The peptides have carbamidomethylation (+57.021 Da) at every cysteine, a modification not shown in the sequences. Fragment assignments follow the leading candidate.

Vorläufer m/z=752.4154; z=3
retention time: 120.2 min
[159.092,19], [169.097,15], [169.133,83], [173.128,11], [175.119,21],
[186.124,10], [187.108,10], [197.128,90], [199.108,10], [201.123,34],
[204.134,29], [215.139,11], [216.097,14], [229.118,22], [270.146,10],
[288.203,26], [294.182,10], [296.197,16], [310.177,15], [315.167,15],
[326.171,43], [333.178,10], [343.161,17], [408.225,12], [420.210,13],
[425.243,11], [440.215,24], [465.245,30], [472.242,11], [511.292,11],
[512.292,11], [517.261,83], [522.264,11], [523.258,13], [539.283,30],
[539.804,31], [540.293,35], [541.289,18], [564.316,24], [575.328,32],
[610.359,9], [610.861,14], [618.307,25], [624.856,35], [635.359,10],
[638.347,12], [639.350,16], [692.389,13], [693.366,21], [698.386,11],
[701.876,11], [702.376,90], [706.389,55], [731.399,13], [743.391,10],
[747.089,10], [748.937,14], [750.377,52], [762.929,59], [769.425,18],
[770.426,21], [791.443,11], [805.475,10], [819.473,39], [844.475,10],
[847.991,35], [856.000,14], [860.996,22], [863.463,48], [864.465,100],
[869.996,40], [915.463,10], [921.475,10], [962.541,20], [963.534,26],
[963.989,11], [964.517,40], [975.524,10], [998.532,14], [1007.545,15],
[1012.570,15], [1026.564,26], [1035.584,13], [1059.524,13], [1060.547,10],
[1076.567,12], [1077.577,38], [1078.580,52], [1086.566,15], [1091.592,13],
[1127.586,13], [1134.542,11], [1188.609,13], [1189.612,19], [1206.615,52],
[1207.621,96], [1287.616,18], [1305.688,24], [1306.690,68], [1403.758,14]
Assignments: no assignments
Potential peptides: no confident match

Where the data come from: Taxonomy: Mus musculus. Experimental condition: genotype: wild type. Proteolytic enzyme: trypsin. The mass spectrometer used was Q Exactive Plus, with HCD as the fragmentation method.